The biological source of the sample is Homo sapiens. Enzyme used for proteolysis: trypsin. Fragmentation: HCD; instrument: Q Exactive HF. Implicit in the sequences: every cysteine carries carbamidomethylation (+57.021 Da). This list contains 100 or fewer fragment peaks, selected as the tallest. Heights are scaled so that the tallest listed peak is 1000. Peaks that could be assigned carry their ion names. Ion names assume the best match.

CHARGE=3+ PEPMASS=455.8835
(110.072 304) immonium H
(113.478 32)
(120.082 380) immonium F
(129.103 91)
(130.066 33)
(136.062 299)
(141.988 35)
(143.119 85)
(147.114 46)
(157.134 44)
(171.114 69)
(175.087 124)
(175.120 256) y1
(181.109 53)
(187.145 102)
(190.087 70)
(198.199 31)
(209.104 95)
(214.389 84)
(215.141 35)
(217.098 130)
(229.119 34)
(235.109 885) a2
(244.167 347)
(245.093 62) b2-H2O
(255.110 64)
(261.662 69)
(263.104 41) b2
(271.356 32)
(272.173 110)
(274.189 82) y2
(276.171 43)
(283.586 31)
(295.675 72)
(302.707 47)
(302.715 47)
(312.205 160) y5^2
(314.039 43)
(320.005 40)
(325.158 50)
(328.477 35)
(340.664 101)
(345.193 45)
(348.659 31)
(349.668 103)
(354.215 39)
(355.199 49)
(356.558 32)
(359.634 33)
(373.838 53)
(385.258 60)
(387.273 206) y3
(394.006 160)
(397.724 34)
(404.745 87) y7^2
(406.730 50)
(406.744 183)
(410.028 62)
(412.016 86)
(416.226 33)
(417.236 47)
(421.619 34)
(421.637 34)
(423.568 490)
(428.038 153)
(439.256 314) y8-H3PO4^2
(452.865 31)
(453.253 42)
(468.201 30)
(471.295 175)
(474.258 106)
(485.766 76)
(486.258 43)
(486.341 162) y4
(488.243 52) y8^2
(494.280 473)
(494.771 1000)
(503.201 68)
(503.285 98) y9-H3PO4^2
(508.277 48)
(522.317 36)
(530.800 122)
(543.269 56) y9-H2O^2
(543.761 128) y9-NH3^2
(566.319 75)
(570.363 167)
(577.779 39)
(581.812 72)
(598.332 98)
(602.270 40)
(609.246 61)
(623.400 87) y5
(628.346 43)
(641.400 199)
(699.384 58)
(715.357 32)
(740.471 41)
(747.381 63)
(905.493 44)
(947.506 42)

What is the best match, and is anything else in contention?
DFQS[Phospho]GQHVIVR - 99%

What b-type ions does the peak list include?
b2.

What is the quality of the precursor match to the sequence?
Calculated m/z 455.8819 implies an error of +3.6 ppm.